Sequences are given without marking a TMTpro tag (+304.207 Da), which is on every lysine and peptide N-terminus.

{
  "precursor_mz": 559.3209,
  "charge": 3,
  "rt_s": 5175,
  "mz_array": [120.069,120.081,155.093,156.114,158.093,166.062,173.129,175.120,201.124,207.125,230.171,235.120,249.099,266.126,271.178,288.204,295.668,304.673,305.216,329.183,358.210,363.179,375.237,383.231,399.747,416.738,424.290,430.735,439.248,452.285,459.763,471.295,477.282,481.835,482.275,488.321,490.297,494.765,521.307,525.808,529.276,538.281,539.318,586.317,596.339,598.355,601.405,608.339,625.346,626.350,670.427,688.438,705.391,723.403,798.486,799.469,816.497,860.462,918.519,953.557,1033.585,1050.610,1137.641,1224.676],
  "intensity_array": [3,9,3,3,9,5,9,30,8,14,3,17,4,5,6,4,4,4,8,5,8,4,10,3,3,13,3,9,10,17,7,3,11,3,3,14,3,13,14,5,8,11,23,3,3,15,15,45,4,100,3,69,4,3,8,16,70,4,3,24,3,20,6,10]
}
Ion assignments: y1 +R = 175.120 | y2 +I = 288.204 | y3 +S = 375.237 | y4 +L = 488.321 | y5 +L = 601.405 | y6 +S = 688.438 | y7 +Q = 816.497 | y8 +H = 953.557 | y8 2+ = 477.282 | y9 +P = 1050.610 | y9 2+ = 525.808 | y10 +S = 1137.641 | y11 +S = 1224.676 | b1 +F = 452.285 | b2 +S = 539.318 | b3 +S = 626.350 | b4 +P = 723.403 | b5 +H = 860.462 | b5 2+ = 430.735 | b6 2+ +Q = 494.765 | b7 2+ +S = 538.281 | y1-NH3 = 158.093 | y2-NH3 = 271.178 | y3-NH3 = 358.210 | y4-NH3 = 471.295 | y6-H2O = 670.427 | y7-H2O = 798.486 | y7-NH3 = 799.469 | y7-H2O 2+ = 399.747 | y9-NH3 = 1033.585 | b2-H2O = 521.307 | b3-H2O = 608.339 | b4-H2O = 705.391 | b7-H2O 2+ = 529.276 | a1 = 424.290 | a3 = 598.355 | int SL-CO = 173.129 | int SL = 201.124 | int PH-CO = 207.125 | int PH = 235.120 | int HQ = 266.126 | int QSL = 329.183 | int PHQ = 363.179 | immonium F = 120.081 | intact tag = 305.216
Suggested sequence: FSSPHQSLLSIR (confidence 0.99)
PTMs: only the fixed ones | Formula: C69[13C]7H123N19[15N]2O21 | Monoisotopic mass: 1674.9378 Da | Precursor mass error: +1.8 ppm | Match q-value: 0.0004 | From protein: Sodium channel protein type 2 subunit alpha (Scn2a, B1AWN6) | Residues: 552-563 | Species: Mus musculus | Neutral mass: 1674.941 Da | Stretches of unproven order: none

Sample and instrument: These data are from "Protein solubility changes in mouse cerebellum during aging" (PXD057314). The specimen is from Mus musculus. Tissue fractions separated on short gels, in-gel trypsin digestion, TMT 18-plex labelling, pooling, basic pH RP offline fractionation, then nano C18 RP LC-MS/MS (90 min) on Orbitrap Exploris 480 in data-dependent HCD mode. Conditions of this sample: run type: fraction series; material: cerebellum; fraction: 20. Protease for the digest: trypsin. Fragmentation: HCD; instrument: Orbitrap Exploris 480.